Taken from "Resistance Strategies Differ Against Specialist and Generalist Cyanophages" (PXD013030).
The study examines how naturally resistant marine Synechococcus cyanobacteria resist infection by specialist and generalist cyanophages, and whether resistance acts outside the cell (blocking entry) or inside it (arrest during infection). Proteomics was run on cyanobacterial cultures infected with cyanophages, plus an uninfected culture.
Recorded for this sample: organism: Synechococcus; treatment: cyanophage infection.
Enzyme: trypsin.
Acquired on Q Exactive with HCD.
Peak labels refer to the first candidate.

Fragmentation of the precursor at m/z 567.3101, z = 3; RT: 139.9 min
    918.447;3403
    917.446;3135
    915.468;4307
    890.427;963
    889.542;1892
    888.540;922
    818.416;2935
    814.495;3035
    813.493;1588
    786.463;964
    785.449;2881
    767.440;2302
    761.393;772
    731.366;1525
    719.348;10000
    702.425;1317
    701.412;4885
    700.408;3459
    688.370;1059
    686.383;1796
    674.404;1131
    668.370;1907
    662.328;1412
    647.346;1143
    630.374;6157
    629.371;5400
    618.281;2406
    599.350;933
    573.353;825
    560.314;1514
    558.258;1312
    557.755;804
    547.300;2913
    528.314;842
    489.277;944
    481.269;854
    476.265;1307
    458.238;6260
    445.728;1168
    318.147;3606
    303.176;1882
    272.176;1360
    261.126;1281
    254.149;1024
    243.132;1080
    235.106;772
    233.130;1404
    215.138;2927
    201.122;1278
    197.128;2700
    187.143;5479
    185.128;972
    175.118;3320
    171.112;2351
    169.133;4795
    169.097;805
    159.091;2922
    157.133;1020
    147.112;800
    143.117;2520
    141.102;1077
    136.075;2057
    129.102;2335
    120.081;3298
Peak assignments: {"175.12": "y1", "476.27": "y4", "547.30": "y5", "662.33": "y6", "719.35": "y7", "818.42": "y8", "915.47": "y9", "458.24": "y9++", "528.31": "b5", "599.35": "b6", "686.38": "b7", "785.45": "b8", "668.37": "b7-H2O", "767.44": "b8-H2O", "254.15": "int(PVG)"}
Potential peptides:
* ATGK(+57.02)IASVPVGDAMLGR: toss-up
* (+57.02)-ATGKIASVPVGDAMLGR: long shot
Same sequence; the site is what is uncertain.